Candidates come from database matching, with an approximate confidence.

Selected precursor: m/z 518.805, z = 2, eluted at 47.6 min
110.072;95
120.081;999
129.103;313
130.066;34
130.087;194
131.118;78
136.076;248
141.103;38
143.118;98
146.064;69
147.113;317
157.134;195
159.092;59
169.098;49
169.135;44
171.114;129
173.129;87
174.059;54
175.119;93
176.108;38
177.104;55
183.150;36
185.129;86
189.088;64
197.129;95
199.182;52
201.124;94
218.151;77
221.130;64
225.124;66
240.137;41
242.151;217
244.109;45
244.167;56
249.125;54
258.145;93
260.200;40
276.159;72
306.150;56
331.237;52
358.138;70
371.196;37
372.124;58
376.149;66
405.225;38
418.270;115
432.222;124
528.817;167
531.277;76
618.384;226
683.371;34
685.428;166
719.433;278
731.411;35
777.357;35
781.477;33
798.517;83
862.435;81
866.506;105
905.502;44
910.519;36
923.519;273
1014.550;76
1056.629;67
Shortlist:
1) LGFTSLSLAK (99%)
Modified residues: none
Intensity explained: 54%
Bond coverage: 8 of 9
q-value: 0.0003
Observed mass: 1035.595 Da
Ions assigned:
110.072;95 <?>
120.081;999 <immonium F>
129.103;313 <y1-H2O>
130.066;34 <?>
130.087;194 <y1-NH3>
131.118;78 <?>
136.076;248 <?>
141.103;38 <?>
143.118;98 <a2>
146.064;69 <?>
147.113;317 <y1>
157.134;195 <internal LA-CO>
159.092;59 <?>
169.098;49 <?>
169.135;44 <?>
171.114;129 <b2>
173.129;87 <?>
174.059;54 <?>
175.119;93 <?>
176.108;38 <?>
177.104;55 <?>
183.150;36 <?>
185.129;86 <internal LA>
189.088;64 <internal TS>
197.129;95 <?>
199.182;52 <?>
201.124;94 <y2-NH3>
218.151;77 <y2>
221.130;64 <internal FT-CO>
225.124;66 <?>
240.137;41 <?>
242.151;217 <?>
244.109;45 <?>
244.167;56 <?>
249.125;54 <internal FT>
258.145;93 <?>
260.200;40 <?>
276.159;72 <?>
306.150;56 <?>
331.237;52 <y3>
358.138;70 <?>
371.196;37 <?>
372.124;58 <?>
376.149;66 <?>
405.225;38 <?>
418.270;115 <y4>
432.222;124 <?>
528.817;167 <?>
531.277;76 <?>
618.384;226 <y6>
683.371;34 <?>
685.428;166 <?>
719.433;278 <y7>
731.411;35 <?>
777.357;35 <?>
781.477;33 <?>
798.517;83 <?>
862.435;81 <?>
866.506;105 <y8>
905.502;44 <y9-H2O>
910.519;36 <?>
923.519;273 <y9>
1014.550;76 <?>
1056.629;67 <?>

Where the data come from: Proteolysis: trypsin. The peptide ions were fragmented by HCD.